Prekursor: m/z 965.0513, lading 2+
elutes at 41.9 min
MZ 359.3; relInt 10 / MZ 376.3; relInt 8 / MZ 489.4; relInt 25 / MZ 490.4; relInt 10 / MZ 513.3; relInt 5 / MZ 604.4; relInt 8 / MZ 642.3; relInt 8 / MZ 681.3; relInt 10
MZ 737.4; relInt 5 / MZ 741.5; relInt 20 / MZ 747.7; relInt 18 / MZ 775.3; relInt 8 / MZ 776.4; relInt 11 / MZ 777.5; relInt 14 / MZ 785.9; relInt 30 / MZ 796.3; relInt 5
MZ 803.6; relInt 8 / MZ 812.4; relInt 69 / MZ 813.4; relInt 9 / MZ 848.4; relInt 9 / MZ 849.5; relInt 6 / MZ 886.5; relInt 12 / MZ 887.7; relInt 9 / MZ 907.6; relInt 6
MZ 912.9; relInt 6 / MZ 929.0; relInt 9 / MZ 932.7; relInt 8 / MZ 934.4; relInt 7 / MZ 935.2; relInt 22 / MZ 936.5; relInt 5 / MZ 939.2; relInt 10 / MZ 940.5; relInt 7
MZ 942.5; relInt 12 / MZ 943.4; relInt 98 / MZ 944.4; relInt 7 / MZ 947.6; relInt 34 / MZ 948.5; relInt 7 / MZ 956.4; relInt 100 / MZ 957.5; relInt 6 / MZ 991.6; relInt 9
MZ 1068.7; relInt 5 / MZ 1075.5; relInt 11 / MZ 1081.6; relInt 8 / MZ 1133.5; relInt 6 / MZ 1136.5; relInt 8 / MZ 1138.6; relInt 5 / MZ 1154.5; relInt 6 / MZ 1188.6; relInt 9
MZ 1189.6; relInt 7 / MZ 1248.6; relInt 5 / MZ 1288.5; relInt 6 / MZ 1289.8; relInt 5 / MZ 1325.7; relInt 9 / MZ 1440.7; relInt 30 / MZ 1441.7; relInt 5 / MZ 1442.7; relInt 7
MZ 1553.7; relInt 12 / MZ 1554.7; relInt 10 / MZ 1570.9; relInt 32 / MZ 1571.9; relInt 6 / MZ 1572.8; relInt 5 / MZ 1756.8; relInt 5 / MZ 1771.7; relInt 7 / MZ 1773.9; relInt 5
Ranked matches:
- (tmt)-EPTYQLNIHDIK(tmt) (99%)
Molecular formula: C82[13C]8H143N19[15N]2O25 | Calculated monoisotopic mass: 1928.0773 Da | Share of listed intensity explained: 53% | Bond coverage: 8 of 11 | Protein: E3 ubiquitin-protein ligase UBR4 (Ubr4, A2AN08) | Stretches of unproven order: T3-Q5, L6-N7
Annotated peaks: 359.3: b1 or y1-17, 376.3: y1, 489.4: y2, 490.4: y2+i, 604.4: y3, 737.4: y10(2+), 741.5: y4, 785.9: y11(2+), 848.4: b5, 849.5: b5+i, 943.4: b6-18, 956.4: p-18(2+), 1075.5: b7, 1081.6: y7, 1188.6: b8, 1189.6: b8+i, 1325.7: b9, 1440.7: b10, 1441.7: b10+i, 1553.7: b11, 1554.7: b11+i, 1570.9: y11, 1571.9: y11+i

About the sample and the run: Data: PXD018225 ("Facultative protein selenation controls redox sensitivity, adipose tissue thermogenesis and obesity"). Material from Mus musculus was analysed. Enzyme used for proteolysis: trypsin. Instrument: LTQ Orbitrap Velos, CID. Expect fragment mass errors of up to 0.5 m/z.